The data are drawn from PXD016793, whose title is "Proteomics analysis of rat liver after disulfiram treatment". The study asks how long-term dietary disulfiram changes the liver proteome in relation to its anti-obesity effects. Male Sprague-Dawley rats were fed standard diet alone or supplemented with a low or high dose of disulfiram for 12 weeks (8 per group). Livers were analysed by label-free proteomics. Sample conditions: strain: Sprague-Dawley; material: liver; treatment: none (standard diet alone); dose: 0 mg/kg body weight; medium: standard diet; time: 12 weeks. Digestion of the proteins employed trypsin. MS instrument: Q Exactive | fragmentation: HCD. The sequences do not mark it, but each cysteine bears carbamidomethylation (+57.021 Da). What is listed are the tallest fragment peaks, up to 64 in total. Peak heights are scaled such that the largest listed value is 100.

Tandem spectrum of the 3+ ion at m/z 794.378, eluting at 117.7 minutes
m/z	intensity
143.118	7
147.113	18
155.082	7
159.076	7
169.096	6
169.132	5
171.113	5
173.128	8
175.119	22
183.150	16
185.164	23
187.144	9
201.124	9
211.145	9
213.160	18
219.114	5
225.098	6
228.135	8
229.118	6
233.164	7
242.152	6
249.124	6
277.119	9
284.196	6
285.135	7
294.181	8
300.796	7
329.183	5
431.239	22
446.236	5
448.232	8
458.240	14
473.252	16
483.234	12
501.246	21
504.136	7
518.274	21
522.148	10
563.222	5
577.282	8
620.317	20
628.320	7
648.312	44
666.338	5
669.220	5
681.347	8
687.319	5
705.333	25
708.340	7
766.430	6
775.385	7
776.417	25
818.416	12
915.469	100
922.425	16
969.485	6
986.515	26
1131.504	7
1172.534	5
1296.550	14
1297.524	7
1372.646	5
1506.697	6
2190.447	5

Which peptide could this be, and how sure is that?
LVATDGAFSM(+15.99)DGDVAPLQEICR (secure)

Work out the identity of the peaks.
175.12 → y1
448.23 → y3
577.28 → y4
705.33 → y5
818.42 → y6
915.47 → y7
458.24 → y7^2
986.52 → y8
1372.65 → y12
213.16 → b2
284.20 → b3
628.32 → b7
775.39 → b8
1296.55 → b13
687.32 → y5-H2O
969.49 → y8-NH3
620.32 → y11-H2O^2
185.16 → a2
143.12 → internal-VA-CO
169.10 → internal-AP
171.11 → internal-VA
183.15 → internal-PL-CO
211.15 → internal-PL
219.11 → internal-AF
242.15 → internal-LQ

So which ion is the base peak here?
The annotation at m/z 915.469 is y7, which stands for the last 7 residues (PLQEICR), charge 1+.

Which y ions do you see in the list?
y1, y3, y4, y5, y6, y7, y8 and y12.